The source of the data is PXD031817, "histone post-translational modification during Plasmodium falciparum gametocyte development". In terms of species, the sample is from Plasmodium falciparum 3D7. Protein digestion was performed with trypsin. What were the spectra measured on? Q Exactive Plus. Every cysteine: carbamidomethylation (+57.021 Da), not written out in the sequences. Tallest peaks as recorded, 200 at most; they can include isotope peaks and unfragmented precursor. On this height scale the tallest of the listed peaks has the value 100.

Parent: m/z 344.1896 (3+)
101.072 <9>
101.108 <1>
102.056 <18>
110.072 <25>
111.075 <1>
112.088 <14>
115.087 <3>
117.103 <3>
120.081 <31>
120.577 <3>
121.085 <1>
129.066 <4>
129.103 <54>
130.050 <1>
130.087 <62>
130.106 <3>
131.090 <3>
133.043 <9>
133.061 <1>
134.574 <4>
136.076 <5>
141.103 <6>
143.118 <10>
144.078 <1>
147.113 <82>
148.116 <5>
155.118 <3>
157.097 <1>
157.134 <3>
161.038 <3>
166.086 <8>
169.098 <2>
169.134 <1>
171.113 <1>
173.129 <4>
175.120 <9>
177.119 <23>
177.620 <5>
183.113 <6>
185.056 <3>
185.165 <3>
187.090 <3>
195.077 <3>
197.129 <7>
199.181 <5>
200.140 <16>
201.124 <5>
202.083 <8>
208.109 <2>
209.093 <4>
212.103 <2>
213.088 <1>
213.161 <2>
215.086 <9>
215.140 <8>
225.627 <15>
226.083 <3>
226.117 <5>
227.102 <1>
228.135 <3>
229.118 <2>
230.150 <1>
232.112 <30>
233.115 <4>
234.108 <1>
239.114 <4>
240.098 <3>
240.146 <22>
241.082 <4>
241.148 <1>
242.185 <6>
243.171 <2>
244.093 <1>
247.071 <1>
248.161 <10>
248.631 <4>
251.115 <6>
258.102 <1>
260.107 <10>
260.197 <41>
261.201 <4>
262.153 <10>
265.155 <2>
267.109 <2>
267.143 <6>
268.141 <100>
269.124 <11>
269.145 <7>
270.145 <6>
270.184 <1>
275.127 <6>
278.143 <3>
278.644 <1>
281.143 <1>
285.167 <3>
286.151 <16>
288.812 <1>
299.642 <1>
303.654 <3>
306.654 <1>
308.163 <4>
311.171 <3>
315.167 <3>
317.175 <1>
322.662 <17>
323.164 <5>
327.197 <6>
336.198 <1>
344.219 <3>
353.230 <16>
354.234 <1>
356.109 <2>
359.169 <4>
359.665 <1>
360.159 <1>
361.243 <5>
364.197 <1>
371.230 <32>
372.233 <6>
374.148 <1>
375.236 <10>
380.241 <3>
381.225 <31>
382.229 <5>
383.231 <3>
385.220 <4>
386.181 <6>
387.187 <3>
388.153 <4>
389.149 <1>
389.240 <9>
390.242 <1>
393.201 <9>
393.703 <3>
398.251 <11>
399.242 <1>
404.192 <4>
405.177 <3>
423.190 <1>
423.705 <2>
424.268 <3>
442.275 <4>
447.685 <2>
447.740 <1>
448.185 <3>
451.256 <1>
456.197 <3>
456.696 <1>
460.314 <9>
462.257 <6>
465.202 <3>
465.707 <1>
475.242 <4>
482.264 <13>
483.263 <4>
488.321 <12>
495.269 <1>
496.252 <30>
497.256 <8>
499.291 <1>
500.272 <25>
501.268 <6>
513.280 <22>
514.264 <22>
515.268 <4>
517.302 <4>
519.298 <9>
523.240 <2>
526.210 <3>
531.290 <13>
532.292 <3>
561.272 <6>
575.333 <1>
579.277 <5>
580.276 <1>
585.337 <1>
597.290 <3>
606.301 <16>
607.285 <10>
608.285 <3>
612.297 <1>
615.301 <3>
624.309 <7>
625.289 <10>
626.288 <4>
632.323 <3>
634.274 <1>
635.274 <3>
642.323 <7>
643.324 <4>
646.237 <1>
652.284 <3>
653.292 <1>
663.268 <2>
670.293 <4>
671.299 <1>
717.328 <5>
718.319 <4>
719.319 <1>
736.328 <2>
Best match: ERLDQELK
Confidence: 0.99
Modified residues: none | Chemical formula: C43H75N13O16 | Intensity explained: 49% | Protein match: 40S ribosomal protein S9, putative (PF3D7_0520000, Q8I3R0) | Residues: 22-29 | Protein's organism: Plasmodium falciparum | Neutral mass: 1029.547 Da | Order taken from the database: none
Marked peaks: 268.141 -> b(2)-H2O+ | 147.113 -> y(1)+ | 130.087 -> y(1)-NH3+ | 129.103 -> y(1)-H2O+ | 260.197 -> y(2)+ | 371.230 -> y(3)-H2O+ | 381.225 -> b(3)-H2O+ | 496.252 -> b(4)-H2O+ | 500.272 -> y(4)-NH3+ | 513.280 -> internal RLDQ | 514.264 -> b(4)+ | 102.056 -> a(1)+ | 286.151 -> b(2)+ | 112.088 -> imm R-NH3 | 269.124 -> b(2)-NH3+ | 625.289 -> b(5)-NH3+ | 101.072 -> imm Q | 389.240 -> y(3)+ | 497.256 -> b(4)-H2O+ isotope | 642.323 -> b(5)+ | 269.145 -> b(2)-H2O+ isotope | 624.309 -> b(5)-H2O+ | 372.233 -> y(3)-H2O+ isotope | 242.185 -> y(2)-H2O+ | 386.181 -> b(6)++ | 382.229 -> b(3)-H2O+ isotope | 201.124 -> internal LD-CO | 148.116 -> y(1)+ isotope | 517.302 -> y(4)+ | 134.574 -> b(2)-H2O++ | 261.201 -> y(2)+ isotope | 515.268 -> b(4)+ isotope | 626.288 -> b(5)-NH3+ isotope | 643.324 -> b(5)+ isotope | 385.220 -> internal RLD | 248.631 -> b(4)-H2O++ | 131.090 -> y(1)-NH3+ isotope | 615.301 -> y(5)-NH3+ | 632.323 -> y(5)+ | 130.106 -> y(1)-H2O+ isotope | 243.171 -> y(2)-NH3+ | 229.118 -> internal LD | 451.256 -> y(7)++ | 101.108 -> imm K | 499.291 -> y(4)-H2O+ | 390.242 -> y(3)+ isotope | 244.093 -> internal DQ